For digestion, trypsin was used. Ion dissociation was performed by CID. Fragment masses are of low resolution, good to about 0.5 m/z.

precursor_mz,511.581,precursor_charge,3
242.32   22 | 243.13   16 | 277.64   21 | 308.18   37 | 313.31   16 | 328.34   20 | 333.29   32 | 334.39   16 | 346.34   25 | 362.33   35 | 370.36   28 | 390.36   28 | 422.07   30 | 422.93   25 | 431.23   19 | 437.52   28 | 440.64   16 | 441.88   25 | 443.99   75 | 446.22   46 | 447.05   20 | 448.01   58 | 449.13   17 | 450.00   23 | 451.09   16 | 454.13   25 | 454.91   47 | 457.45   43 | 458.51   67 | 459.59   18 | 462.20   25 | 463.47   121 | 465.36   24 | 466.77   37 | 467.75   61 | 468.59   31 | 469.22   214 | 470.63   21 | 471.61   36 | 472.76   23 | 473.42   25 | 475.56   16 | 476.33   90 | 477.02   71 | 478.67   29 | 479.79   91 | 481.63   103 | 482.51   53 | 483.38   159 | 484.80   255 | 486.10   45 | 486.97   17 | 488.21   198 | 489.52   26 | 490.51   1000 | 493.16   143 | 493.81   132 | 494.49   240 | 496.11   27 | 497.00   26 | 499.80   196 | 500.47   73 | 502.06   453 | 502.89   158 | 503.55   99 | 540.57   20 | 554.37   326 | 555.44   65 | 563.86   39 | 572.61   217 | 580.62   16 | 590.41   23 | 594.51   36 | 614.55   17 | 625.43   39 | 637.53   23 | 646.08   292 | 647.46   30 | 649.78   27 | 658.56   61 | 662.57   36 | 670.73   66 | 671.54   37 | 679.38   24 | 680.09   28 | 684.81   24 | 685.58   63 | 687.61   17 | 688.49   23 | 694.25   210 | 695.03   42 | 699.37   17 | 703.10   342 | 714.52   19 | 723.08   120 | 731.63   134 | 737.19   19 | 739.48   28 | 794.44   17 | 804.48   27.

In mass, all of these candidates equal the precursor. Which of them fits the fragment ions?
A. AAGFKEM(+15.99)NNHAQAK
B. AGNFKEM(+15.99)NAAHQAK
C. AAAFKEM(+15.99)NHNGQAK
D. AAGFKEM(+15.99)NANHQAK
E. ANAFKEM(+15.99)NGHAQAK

Final answer: B, AGNFKEM(+15.99)NAAHQAK. Count the b and y ions that match: 11 for A, 23 for B, 8 for C, 11 for D and 9 for E.

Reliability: 99%
Fragment matches: 483.38 -> y4, 554.37 -> y5 +A, 625.43 -> y6 +A, 739.48 -> y7 +N, 572.61 -> y10(2+) +KEM(+15.99), 646.08 -> y11(2+) +F, 703.10 -> y12(2+) +N, 469.22 -> y12(3+), 731.63 -> y13(2+) +G, 488.21 -> y13(3+), 647.46 -> b6, 490.51 -> b9(2+) +M(+15.99)NA, 555.44 -> y5 13C